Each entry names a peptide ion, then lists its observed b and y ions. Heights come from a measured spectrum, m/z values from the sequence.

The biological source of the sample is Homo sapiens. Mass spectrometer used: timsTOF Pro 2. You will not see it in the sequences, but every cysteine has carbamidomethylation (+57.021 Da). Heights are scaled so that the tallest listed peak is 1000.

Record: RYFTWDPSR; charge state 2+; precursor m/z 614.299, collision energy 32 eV
869.394  1000 [b6]
1071.489  752 [y8]
359.204  699 [y3]
262.151  624 [y2]
761.358  593 [y6]
568.288  513 [b4]
1053.479  478 [b8]
467.240  429 [b3]
908.426  354 [y7]
474.231  336 [y4]

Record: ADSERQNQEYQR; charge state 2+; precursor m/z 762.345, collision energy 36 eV
559.247  1000 [b5]
1058.450  899 [b9]
466.241  881 [y3]
837.385  523 [y6]
965.444  119 [y7]

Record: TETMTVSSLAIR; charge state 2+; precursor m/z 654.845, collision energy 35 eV
646.388  1000 [y6]
977.545  988 [y9]
745.457  954 [y7]
559.356  814 [y5]
472.324  692 [y4]
231.098  564 [b2]
332.145  523 [b3]
846.504  477 [y8]
1078.593  343 [y10]